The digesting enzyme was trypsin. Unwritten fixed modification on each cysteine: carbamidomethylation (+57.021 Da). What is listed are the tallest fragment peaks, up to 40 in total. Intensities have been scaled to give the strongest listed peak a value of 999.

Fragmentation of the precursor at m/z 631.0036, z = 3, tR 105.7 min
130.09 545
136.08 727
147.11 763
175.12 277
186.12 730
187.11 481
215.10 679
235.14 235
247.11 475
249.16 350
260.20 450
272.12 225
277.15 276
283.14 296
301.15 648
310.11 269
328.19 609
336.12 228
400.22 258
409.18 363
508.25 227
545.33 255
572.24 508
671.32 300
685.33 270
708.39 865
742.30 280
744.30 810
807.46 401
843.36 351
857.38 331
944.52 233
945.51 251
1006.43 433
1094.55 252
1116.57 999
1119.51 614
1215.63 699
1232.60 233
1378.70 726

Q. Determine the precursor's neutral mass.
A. Mass (neutral) 1889.989 Da, computed as (m/z − 1.00728) × 3.

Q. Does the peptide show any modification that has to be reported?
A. No, none.

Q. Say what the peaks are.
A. 147.11: y1 +K, 260.20: y2 +L, 545.33: y5 +GDI, 708.39: y6 +Y, 807.46: y7 +V, 944.52: y8 +H, 1116.57: y10 +GD, 1215.63: y11 +V, 1378.70: y12 +Y, 186.12: b2 +GK, 301.15: b3 +D, 400.22: b4 +V, 130.09: y1-NH3, 283.14: b3-H2O, 187.11: int. DV-CO, 215.10: int. DV, 249.16: int. LY-CO, 272.12: int. VGD, 277.15: int. LY, 310.11: int. GDH, 328.19: int. DVL, 336.12: int. YGD, 409.18: int. VGDH, 136.08: Y immonium

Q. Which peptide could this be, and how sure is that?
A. GKDVLYVGDHVYGDILK [0.99]

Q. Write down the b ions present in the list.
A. b2, b3 and b4.

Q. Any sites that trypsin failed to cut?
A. Uncut after K2; total 1.